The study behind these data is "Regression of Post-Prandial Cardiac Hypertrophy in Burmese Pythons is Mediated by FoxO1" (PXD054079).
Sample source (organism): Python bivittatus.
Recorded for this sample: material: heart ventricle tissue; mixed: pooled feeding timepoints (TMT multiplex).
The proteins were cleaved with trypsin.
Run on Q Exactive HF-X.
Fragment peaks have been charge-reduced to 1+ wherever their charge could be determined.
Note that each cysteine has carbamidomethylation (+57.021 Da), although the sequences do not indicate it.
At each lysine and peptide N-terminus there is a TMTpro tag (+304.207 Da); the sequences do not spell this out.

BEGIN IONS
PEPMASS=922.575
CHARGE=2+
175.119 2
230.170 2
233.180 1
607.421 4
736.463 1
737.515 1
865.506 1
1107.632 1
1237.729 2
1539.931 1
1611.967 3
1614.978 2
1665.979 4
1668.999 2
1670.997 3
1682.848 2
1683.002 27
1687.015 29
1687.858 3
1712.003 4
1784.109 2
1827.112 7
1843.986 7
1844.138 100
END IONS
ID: KLEEEKR
Assignment confidence: probable, 85%
Runners-up: none found
Chemical formula: C63[13C]21H145N15[15N]6O23 | Observed mass: 1843.135 Da
Peak identities: 175.119 = y1, 607.421 = y2, 736.463 = y3, 865.506 = y4, 1107.632 = y6, 737.515 = b1, 1237.729 = b5, 1844.138 = precursor